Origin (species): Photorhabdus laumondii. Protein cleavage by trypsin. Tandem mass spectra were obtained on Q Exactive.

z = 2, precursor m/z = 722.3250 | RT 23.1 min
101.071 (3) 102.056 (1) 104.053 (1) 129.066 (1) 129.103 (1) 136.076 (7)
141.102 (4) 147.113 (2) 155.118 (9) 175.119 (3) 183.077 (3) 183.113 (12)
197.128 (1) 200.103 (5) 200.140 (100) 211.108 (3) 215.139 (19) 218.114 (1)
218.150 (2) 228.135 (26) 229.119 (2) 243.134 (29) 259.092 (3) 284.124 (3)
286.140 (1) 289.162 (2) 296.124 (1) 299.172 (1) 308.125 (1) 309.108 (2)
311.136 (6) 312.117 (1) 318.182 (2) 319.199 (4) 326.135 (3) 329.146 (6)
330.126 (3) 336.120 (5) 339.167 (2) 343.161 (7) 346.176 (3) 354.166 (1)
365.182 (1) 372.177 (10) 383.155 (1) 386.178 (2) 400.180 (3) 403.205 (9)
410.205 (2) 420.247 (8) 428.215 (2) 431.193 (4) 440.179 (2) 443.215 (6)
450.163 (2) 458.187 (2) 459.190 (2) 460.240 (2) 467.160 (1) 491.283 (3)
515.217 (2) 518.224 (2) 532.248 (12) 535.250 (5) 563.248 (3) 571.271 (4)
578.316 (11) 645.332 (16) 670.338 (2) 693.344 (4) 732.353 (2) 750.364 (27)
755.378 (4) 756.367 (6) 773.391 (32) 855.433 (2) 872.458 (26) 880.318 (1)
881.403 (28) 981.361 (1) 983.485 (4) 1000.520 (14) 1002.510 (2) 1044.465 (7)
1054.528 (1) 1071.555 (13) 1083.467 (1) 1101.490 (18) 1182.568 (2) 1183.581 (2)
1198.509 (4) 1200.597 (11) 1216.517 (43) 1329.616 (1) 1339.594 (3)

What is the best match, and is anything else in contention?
{"NIDGYMGDSATTAK": "99%"}

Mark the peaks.
| m/z | ion |
|---|---|
| 200.140 | a2 |
| 1216.517 | y12 |
| 881.403 | y9 |
| 750.364 | y8 |
| 228.135 | b2 |
| 1101.490 | y11 |
| 578.316 | y6 |
| 420.247 | y4 |
| 343.161 | b3 |
| 1044.465 | y10 |
| 136.076 | immonium Y |
| 535.250 | a5 |
| 336.120 | int. DGY |
| 319.199 | y3 |
| 693.344 | y7 |
| 1198.509 | y12-H2O |
| 211.108 | b2-NH3 |
| 400.180 | b4 |
| 326.135 | b3-NH3 |
| 491.283 | y5 |
| 563.248 | b5 |
| 147.113 | y1 |
| 218.150 | y2 |
| 732.353 | y8-H2O |
| 229.119 | int. ID |
| 104.053 | immonium M |
| 129.103 | y1-H2O |
| 467.160 | int. DGYM |
| 286.140 | int. IDG |
| 383.155 | b4-NH3 |
Looks chimeric with: LEEAQVQLENNR [z=2] - y1 175.119, b2 243.134, y2 289.162, b3 372.177, y3 403.205, b4 443.215, y4 532.248, b5 571.271, y5 645.332, b6 670.338, y6 773.391, y7 872.458, y8 1000.520, y9 1071.555, y10 1200.597